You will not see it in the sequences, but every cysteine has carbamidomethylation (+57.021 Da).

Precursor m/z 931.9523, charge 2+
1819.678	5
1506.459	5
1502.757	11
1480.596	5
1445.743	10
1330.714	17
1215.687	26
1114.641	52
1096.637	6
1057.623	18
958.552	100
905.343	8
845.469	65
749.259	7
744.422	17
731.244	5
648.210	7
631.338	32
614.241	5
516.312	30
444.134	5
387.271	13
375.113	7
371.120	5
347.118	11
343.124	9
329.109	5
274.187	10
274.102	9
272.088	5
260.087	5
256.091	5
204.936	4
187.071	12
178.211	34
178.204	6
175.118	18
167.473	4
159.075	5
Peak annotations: y1 at 175.118, y2 at 274.187, y3 at 387.271, y4 at 516.312, y5 at 631.338, y6 at 744.422, y7 at 845.469, y8 at 958.552, y9 at 1057.623, y10 at 1114.641, y11 at 1215.687, y12 at 1330.714, y13 at 1445.743, y14 at 1502.757, b2 at 187.071, b3 at 274.102, b7 at 648.210, b8 at 749.259, b10 at 905.343, y10-H2O at 1096.637, b3-H2O at 256.091, b4-H2O at 343.124, b8-H2O at 731.244, a2 at 159.075, internal SGD at 260.087, internal DSSG at 347.118, internal SGDD at 375.113
Best match: ADSSGDDTGVLTLDELVR
Match confidence: 99%
Theoretical neutral mass: 1861.8905 Da
Error: -0.3 ppm
Explained intensity: 86%
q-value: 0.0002
Precursor neutral mass: 1861.890 Da
Order not shown by the fragments: A1-D2

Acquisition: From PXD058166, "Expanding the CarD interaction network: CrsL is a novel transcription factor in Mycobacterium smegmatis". Organism of origin: Mycolicibacterium smegmatis. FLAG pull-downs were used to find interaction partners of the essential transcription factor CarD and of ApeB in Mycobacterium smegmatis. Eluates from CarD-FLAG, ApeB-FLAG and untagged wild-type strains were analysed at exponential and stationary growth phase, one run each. Sample conditions: material: cells; genotype: wild type (untagged); time: stationary phase (24 h); medium: Middlebrook 7H9 with 0.2% glycerol and 0.05% Tween 80; extract: anti-FLAG immunoprecipitation eluate. Proteins were subjected to digestion with trypsin. Mass spectrometer Orbitrap Fusion Lumos, fragmentation HCD.